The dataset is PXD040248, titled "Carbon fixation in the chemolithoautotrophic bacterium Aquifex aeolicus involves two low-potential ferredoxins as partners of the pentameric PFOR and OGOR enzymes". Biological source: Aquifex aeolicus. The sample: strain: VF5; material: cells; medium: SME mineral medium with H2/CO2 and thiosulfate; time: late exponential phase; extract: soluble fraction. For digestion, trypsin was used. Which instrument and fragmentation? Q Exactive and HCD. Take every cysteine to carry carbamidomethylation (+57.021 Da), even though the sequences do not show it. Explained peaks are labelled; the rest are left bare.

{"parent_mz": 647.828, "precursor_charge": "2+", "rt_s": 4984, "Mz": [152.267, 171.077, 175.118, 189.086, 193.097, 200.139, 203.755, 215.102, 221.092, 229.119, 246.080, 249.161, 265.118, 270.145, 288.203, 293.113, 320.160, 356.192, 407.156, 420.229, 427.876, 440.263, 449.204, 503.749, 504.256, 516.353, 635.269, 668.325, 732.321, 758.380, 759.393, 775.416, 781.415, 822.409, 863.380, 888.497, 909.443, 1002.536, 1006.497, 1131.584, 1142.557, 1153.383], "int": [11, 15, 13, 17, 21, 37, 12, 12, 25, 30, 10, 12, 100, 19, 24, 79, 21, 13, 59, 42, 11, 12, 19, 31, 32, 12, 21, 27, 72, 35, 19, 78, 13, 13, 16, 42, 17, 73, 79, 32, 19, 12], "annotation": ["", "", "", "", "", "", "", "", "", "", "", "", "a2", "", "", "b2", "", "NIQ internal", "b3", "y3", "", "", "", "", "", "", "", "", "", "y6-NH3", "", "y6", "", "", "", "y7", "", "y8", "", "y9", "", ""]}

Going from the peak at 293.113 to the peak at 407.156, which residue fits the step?
The residue matching the gap of 114.043 is asparagine (N), residue mass 114.043.

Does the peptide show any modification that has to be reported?
No, none.

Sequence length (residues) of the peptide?
Number of residues: 10.

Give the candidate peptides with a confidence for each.
1) YENIQNLCLK: 99%

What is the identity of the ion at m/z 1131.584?
The ion y9 accounts for m/z 1131.584: the last 9 residues (ENIQNLCLK), charge 1+.

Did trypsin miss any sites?
There are none.